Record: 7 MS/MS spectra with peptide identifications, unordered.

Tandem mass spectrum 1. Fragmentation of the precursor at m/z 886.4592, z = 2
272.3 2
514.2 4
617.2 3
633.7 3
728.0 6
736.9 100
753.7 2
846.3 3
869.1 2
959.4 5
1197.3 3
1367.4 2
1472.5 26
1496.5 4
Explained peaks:
617.2	y5+
846.3	y7+ +TQ
959.4	y8+ +I
1472.5	y13+
736.9	y13++
1367.4	b12+
1496.5	b13+ +E
What it could be: {"WIPDSDVITQVIEEK": "90%"}
Share of listed intensity explained: 87%
Cleavages seen: 6 of 14

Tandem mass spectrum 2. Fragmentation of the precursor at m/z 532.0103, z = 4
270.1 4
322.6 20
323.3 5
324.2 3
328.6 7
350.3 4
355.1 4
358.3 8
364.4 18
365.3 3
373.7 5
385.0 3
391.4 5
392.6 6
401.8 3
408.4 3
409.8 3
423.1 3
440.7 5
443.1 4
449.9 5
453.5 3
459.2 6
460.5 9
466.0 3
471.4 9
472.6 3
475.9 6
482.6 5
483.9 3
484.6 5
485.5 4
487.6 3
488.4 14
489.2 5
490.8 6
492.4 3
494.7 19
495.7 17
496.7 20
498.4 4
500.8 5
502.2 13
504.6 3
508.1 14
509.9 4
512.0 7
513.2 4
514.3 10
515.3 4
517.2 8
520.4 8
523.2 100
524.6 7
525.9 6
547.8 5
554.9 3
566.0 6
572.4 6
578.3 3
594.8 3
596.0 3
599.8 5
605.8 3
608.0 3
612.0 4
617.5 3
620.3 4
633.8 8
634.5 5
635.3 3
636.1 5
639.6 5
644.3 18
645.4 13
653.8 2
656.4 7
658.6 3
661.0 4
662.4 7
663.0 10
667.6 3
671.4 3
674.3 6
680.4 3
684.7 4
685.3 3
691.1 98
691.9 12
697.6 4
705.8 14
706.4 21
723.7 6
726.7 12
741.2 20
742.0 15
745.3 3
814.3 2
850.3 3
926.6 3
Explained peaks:
644.3	y5+
322.6	y5++
691.1	y13++
726.7	y14++ +A
674.3	b8+
745.3	b9+ +A
705.8	b16++
741.2	b17++ +A
358.3	y6++ or a4+
What it could be: {"RGGDGGSSAGGQRPAVAPEQDR": "90%"}
Share of listed intensity explained: 24%
Cleavages seen: 4 of 21
Protein match: Eukaryotic translation initiation factor 3 subunit A (Os01g0120800, Q0JR43)
Taxon: Oryza sativa

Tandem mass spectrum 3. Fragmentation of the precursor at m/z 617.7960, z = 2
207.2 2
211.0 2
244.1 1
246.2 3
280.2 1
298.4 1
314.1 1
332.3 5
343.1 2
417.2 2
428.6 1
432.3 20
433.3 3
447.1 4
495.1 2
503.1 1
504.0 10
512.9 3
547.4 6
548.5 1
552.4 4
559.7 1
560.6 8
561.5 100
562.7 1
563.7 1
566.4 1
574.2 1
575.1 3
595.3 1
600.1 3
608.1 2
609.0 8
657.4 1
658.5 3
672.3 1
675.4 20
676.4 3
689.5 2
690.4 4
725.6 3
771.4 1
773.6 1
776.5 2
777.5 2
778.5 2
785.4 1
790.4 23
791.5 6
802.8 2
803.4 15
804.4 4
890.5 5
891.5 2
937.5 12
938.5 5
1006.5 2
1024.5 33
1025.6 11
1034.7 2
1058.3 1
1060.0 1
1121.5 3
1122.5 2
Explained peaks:
246.2	y2+ +AR
432.3	y3+ +W
547.4	y4+ +D
675.4	y5+ +Q
790.4	y6+ +D
937.5	y7+ +F
1024.5	y8+ +S
512.9	y8++
1121.5	y9+ +P
561.5	y9++
803.4	b7+
658.5	y5-NH3+
1006.5	y8-H2O+
504.0	y8-H2O++
609.0	precursor-H2O++
433.3	y3+ isotope
548.5	y4+ isotope
676.4	y5+ isotope
791.5	y6+ isotope
804.4	b7+ isotope
938.5	y7+ isotope
1025.6	y8+ isotope
1122.5	y9+ isotope
What it could be: {"LPSFDQDWAR": "99%"}
Share of listed intensity explained: 77%
Cleavages seen: 8 of 9

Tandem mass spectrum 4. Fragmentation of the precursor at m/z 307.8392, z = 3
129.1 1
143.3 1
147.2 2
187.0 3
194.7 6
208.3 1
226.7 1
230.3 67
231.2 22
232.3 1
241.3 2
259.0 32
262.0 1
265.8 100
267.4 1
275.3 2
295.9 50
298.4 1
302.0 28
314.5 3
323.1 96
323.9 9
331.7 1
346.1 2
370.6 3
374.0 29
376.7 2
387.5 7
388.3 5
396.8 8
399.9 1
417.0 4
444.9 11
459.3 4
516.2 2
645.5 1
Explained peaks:
147.2	y1+ +K
275.3	y2+ +K
194.7	y3++ +I
459.3	y4+ +A
230.3	y4++
265.8	y5++ +A
323.1	y6++ +D
396.8	y7++ +F
374.0	b3-H2O+
302.0	precursor-H2O+++
What it could be: {"EFDAAIKK": "99%"}
Share of listed intensity explained: 67%
Cleavages seen: 7 of 7
Protein match: Phosphoserine aminotransferase (OJ1134F05.4, A3AEA3)
Taxon: Oryza sativa

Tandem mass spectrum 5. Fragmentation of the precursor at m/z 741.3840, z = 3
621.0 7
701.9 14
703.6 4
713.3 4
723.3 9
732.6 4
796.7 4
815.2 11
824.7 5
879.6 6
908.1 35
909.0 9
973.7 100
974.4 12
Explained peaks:
701.9	y14++
815.2	y16++ +IL
908.1	y18++ +GE
723.3	b14-H2O++ or b14-NH3++
973.7	y9+ or y19++
What it could be: {"YLMGEILSVGADVNEVEAGKK": "90%"}
Share of listed intensity explained: 75%
Cleavages seen: 3 of 20

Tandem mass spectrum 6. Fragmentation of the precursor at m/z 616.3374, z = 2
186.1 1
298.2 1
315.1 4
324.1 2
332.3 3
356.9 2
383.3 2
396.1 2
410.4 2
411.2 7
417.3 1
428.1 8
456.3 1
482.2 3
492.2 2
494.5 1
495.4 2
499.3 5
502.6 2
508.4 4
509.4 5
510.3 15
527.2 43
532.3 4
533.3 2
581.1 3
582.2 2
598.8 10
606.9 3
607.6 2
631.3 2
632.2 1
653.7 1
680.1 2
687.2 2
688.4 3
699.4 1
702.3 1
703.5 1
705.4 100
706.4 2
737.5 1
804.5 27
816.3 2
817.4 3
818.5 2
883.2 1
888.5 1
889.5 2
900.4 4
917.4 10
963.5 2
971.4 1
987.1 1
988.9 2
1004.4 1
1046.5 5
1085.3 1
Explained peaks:
332.3	y3+ +ANK
495.4	y4+ +Y
705.4	y6+ +PL
804.5	y7+ +V
917.4	y8+ +L
1046.5	y9+ +E
428.1	b4+
527.2	b5+ +V
688.4	y6-NH3+
411.2	b4-NH3+
509.4	b5-H2O+
510.3	b5-NH3+
499.3	a5+
706.4	y6+ isotope
What it could be: {"ANELVPLYANK": "99%"}
Share of listed intensity explained: 72%
Cleavages seen: 6 of 10
Protein match: Transmembrane 9 superfamily member (OJ1081D05.4, A3AFW3)
Taxon: Oryza sativa

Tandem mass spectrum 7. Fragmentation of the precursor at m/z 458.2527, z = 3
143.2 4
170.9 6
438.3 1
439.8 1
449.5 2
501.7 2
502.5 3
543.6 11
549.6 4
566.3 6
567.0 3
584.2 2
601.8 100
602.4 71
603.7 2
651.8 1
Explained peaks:
566.3	y11++
601.8	y12++ +A
170.9	b2+ +AV
549.6	b12++
143.2	a2+
What it could be: {"AVAEANAVAAETKK": "90%"}
Share of listed intensity explained: 55%
Cleavages seen: 3 of 13

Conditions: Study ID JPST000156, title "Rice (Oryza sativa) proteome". Material from Oryza sativa was analysed. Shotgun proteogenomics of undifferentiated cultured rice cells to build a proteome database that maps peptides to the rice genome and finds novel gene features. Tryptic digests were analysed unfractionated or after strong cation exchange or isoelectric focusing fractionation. The proteins had been digested by trypsin. Instrument = LTQ Orbitrap. Fragments were measured at unit resolution, so match them within 0.5 m/z.